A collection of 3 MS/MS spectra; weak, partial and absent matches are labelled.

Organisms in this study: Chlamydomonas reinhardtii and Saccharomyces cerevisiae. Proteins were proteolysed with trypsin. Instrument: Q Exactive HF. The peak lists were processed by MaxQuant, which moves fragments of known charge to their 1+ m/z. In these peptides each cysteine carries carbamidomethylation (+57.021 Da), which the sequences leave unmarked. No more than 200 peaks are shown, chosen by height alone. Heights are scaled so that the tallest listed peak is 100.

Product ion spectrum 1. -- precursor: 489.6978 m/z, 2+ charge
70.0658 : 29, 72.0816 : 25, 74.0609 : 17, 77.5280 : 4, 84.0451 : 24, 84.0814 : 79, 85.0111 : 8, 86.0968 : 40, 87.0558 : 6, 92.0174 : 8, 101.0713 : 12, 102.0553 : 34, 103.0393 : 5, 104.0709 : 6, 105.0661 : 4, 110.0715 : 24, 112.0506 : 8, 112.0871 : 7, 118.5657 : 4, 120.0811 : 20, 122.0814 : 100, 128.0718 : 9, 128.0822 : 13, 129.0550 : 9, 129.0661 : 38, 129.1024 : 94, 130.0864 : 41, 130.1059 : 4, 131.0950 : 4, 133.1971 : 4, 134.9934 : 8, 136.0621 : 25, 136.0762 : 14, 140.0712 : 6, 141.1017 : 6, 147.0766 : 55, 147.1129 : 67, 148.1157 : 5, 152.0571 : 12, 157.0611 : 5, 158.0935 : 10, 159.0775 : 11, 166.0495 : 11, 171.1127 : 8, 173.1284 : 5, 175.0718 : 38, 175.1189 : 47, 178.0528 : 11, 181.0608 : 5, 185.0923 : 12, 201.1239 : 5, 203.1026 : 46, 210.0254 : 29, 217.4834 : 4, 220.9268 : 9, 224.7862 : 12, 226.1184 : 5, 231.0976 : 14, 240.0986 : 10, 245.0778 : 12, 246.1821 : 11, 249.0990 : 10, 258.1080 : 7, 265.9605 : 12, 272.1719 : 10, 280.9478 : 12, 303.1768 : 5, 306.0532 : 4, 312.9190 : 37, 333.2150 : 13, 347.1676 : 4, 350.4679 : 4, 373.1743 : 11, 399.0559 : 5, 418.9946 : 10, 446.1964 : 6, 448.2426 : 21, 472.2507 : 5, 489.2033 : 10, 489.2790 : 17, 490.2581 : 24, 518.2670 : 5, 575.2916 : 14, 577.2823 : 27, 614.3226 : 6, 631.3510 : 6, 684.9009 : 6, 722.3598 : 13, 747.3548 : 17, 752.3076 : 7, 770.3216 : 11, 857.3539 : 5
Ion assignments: nothing assigned
Candidate: unidentified

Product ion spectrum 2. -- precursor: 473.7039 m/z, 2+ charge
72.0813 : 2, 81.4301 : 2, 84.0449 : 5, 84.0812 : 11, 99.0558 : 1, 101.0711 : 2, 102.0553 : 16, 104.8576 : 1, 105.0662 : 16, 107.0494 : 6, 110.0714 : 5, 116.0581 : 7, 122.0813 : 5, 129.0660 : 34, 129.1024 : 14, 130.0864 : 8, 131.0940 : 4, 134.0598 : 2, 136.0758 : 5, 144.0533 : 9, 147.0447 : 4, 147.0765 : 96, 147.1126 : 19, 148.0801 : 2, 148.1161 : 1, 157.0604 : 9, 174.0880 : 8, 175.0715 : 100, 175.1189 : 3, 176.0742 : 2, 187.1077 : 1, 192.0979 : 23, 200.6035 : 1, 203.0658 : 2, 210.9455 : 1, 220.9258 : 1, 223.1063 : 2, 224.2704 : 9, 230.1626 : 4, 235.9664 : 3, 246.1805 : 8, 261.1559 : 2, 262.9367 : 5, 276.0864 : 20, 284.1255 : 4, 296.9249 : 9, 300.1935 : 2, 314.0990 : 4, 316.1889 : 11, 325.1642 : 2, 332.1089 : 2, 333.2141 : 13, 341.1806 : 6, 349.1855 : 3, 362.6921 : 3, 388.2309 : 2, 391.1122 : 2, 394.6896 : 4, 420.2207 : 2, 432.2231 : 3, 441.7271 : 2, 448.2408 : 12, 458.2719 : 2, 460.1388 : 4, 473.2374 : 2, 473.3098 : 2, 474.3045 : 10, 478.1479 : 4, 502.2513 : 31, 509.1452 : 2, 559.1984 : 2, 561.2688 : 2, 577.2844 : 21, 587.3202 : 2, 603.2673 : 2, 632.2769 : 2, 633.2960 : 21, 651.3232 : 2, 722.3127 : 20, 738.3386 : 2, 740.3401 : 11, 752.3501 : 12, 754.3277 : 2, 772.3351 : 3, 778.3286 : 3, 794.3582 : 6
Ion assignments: nothing assigned
Candidate: unidentified

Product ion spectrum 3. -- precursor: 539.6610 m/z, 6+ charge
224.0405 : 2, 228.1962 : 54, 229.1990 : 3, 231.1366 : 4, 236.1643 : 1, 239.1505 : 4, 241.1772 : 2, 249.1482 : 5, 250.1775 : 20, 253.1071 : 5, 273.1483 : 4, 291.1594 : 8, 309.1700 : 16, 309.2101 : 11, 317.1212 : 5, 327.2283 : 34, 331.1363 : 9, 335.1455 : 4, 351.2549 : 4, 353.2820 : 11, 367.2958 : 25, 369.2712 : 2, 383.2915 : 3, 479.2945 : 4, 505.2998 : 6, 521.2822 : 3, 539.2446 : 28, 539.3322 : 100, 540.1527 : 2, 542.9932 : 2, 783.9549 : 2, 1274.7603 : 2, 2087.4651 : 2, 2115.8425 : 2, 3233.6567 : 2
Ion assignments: nothing assigned
Candidate: unidentified